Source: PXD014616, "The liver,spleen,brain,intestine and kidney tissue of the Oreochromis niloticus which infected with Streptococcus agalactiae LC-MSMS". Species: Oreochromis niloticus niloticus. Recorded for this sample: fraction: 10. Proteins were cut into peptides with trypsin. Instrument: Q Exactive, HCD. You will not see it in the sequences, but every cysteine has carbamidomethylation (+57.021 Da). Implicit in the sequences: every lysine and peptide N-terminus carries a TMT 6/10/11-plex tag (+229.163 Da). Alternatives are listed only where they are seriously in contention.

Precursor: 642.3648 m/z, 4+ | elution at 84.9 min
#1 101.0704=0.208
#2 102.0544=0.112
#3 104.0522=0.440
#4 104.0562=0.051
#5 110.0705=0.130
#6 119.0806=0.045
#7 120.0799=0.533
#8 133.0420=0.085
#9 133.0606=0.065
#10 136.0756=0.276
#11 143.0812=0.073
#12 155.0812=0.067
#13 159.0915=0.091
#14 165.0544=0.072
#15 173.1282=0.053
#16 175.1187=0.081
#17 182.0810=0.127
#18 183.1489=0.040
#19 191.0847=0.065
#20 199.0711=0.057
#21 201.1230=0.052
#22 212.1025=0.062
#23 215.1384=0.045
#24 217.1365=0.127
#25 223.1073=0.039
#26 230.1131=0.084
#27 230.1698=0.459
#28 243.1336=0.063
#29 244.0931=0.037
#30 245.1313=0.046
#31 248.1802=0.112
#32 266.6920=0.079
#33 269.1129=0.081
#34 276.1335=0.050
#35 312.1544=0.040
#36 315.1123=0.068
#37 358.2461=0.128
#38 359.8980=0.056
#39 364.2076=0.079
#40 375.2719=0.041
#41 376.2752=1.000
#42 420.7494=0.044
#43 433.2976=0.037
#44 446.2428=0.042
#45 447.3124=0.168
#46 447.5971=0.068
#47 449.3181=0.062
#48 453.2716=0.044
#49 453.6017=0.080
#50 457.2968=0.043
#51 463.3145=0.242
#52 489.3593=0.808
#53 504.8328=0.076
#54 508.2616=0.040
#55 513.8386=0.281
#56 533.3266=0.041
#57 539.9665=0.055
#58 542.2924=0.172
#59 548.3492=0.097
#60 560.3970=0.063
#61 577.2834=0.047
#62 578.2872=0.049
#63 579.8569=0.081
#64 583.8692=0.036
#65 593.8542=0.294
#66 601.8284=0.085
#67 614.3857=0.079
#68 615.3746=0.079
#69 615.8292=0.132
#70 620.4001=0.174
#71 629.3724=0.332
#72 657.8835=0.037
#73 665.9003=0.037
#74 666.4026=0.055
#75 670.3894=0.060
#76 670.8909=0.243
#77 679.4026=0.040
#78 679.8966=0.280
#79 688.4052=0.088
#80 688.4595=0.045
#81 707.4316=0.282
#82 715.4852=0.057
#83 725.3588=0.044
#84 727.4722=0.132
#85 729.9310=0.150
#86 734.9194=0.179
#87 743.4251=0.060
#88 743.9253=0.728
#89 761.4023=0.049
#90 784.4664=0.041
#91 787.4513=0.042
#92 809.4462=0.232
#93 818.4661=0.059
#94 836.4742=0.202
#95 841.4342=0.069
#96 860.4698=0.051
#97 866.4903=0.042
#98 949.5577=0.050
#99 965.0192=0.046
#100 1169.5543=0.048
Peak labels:
376.28  y1
489.36  y2
620.40  y3
707.43  y4
836.47  y5
949.56  y6
715.49  b3
358.25  b3^2+
463.31  b5^2+
513.84  b6^2+
593.85  b7^2+
629.37  b8^2+
679.90  b9^2+
743.93  b10^2+
809.45  b11^2+
818.47  y5-H2O
504.83  b6-H2O^2+
670.89  b9-H2O^2+
734.92  b10-H2O^2+
965.02  b14-H2O^2+
212.10  internal TQ-H2O
215.14  internal IT
217.14  internal ML-CO
230.11  internal TQ
243.13  internal LE
245.13  internal ML
101.07  imm Q
102.05  imm E
104.05  imm M
133.04  imm C(cam)
230.17  cleaved tag
Suggested sequence: AGKPITCATQMLESMIK [0.99]
Modified residues: only the fixed ones; Monoisotopic mass: 2565.4301 Da; Bonds covered: 13 of 16; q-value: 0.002; Protein: Pyruvate kinase (PKM, A0A669EHI4); Residues: 385-401; Measured neutral mass: 2565.430 Da; Residues the ladder does not order: A1-K3, P4-I5